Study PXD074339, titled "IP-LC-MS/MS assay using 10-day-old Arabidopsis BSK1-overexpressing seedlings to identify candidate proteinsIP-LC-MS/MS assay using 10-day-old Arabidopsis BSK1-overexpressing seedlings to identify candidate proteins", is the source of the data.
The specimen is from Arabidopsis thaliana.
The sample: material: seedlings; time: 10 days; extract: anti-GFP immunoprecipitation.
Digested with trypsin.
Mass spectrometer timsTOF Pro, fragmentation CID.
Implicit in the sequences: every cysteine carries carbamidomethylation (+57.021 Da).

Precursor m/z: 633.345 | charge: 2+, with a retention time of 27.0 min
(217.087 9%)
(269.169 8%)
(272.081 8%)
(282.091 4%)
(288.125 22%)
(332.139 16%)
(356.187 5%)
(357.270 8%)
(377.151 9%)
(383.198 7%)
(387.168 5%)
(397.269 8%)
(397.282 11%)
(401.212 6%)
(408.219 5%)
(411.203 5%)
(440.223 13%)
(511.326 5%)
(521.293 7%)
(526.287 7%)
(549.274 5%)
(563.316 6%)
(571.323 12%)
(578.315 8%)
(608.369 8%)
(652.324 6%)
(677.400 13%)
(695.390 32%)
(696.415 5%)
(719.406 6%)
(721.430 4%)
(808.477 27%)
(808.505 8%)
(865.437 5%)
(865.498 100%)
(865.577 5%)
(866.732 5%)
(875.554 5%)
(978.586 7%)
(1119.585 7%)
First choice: SEALGLSPNHLK
Posterior probability: 90%
Modified residues: none | Intensity explained: 52% | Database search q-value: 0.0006 | Specificity: one end was not made by the enzyme | Order not fixed by the main ion series: S1-E2, S7-L11
Fragment ions:
(217.087 9%) [b2]
(269.169 8%) [?]
(272.081 8%) [?]
(282.091 4%) [?]
(288.125 22%) [b3]
(332.139 16%) [?]
(356.187 5%) [?]
(357.270 8%) [?]
(377.151 9%) [?]
(383.198 7%) [b4-H2O]
(387.168 5%) [?]
(397.269 8%) [?]
(397.282 11%) [?]
(401.212 6%) [b4]
(408.219 5%) [?]
(411.203 5%) [?]
(440.223 13%) [b5-H2O]
(511.326 5%) [?]
(521.293 7%) [?]
(526.287 7%) [?]
(549.274 5%) [?]
(563.316 6%) [?]
(571.323 12%) [?]
(578.315 8%) [?]
(608.369 8%) [?]
(652.324 6%) [?]
(677.400 13%) [?]
(695.390 32%) [y6]
(696.415 5%) [?]
(719.406 6%) [?]
(721.430 4%) [?]
(808.477 27%) [y7]
(808.505 8%) [?]
(865.437 5%) [?]
(865.498 100%) [y8]
(865.577 5%) [?]
(866.732 5%) [?]
(875.554 5%) [?]
(978.586 7%) [y9]
(1119.585 7%) [b11]